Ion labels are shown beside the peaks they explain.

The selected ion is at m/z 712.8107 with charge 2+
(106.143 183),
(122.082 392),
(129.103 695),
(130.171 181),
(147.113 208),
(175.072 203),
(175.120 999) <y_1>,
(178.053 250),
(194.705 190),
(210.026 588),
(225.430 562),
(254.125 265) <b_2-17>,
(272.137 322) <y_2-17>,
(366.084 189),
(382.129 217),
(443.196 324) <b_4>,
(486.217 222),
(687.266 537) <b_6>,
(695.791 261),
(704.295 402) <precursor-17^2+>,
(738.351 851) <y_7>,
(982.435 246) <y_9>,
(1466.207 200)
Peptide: NRGDEDAGSFSNR (0.90)
PTMs: none | Molecular formula: C55H85N21O24 | Calculated monoisotopic mass: 1423.6076 Da | Mass error: -0.6 ppm | Cleavages seen: 3 of 12 | Protein: Large ribosomal subunit protein uL22m (MRPL22, P53881) | Location: 55-67 | Taxon: Saccharomyces cerevisiae

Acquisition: The study covers Chlamydomonas reinhardtii and Saccharomyces cerevisiae. Conditions of this sample: material: cell lysate; medium: full medium with 2% glucose; extract: GFP-Trap co-immunoprecipitation, on-bead tryptic digest. The protease used was trypsin. For these measurements the instrument was Q Exactive HF. Peaks come from MaxQuant's processed lists, in which most multiply charged fragments are given as 1+.